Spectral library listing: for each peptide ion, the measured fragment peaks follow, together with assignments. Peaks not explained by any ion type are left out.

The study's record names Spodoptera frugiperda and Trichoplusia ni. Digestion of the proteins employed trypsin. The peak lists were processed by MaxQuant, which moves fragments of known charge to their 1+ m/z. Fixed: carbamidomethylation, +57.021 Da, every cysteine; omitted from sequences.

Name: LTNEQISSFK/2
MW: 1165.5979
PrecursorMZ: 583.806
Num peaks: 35
120.081 20 immonium F
129.102 29 y1-H2O
130.086 20 y1-NH3
147.113 38 y1
187.144 98 a2
197.128 27 b2-H2O
198.087 8 internal TN-H2O
214.155 6 internal QI-CO
215.139 40 b2
216.098 29 internal TN
226.082 16 internal NE-H2O
240.098 10 internal EQ-H2O
242.150 6 internal QI
244.093 21 internal NE
258.109 11 internal EQ
294.181 28 y2
311.171 12 b3-H2O
329.182 6 b3
345.140 13 internal TNE
354.140 6 internal NEQ-H2O
372.151 41 internal NEQ
381.214 37 y3
450.238 8 y4-H2O
468.246 100 y4
473.196 8 internal TNEQ
485.236 12 internal NEQI
581.329 53 y5
691.378 7 y6-H2O
692.362 26 y6-NH3
709.387 32 y6
820.419 13 y7-H2O
838.430 36 y7
935.447 15 y8-NH3
952.473 67 y8
1053.522 39 y9
Reliability: confident, 99%

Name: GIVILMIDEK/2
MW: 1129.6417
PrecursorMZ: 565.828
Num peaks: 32
129.102 24 y1-H2O
130.086 12 y1-NH3
143.118 100 a2
147.113 27 y1
171.113 65 b2
185.165 37 internal IV-CO
199.181 12 internal IL-CO
201.123 17 internal ID-CO
213.160 20 internal IV
217.137 19 internal LM-CO
227.175 19 internal IL
229.118 9 internal ID
245.076 7 internal DE
245.132 19 internal LM
258.145 29 y2-H2O
270.181 51 b3
276.155 35 y2
326.244 13 internal IVI
358.162 10 internal IDE
358.216 10 internal ILM
360.158 12 internal MID
373.170 5 y3-H2O
383.265 8 b4
391.182 37 y3
457.285 4 internal VILM
473.242 7 internal LMID
489.199 7 internal MIDE
504.266 27 y4
635.306 38 y5
748.390 53 y6
861.475 25 y7
960.549 11 y8
Reliability: confident, 99%